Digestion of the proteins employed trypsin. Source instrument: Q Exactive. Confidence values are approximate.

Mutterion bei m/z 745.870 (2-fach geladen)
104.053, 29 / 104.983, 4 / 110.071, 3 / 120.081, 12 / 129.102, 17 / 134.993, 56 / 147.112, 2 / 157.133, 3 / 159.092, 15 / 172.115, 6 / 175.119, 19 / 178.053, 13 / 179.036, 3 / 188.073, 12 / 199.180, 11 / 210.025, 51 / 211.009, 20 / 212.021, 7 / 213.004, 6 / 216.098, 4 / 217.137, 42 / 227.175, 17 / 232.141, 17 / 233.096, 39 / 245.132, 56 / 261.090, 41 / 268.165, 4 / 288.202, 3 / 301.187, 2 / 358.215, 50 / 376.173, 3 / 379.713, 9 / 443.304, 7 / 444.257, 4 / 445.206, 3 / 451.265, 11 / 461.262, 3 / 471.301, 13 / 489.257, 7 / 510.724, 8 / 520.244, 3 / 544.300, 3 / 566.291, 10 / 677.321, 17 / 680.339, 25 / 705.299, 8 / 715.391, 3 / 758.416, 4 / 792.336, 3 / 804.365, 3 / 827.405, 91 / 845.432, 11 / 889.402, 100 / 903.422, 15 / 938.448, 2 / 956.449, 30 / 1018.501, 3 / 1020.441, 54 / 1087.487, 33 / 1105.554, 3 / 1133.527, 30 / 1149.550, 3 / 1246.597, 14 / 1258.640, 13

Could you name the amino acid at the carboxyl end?
Residue: arginine (R).

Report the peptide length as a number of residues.
13 residues in total.

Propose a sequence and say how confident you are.
MILIMPDNSTAER
Confidence: confident

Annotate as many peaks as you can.
y1 (175.12); y6 (677.32); y7 (792.34); y8 (889.40); y8(2+) (445.21); y9 (1020.44); y9(2+) (510.72); y10 (1133.53); y11 (1246.60); b2 (245.13); b3 (358.22); b4 (471.30); a2 (217.14); a4 (443.30); IL-CO internal (199.18); IL internal (227.18); Imm-M (104.05)

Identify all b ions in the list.
b2, b3 and b4.

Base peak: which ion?
The ion at m/z 889.402 is y8, corresponding to the last 8 residues (PDNSTAER), charge 1+.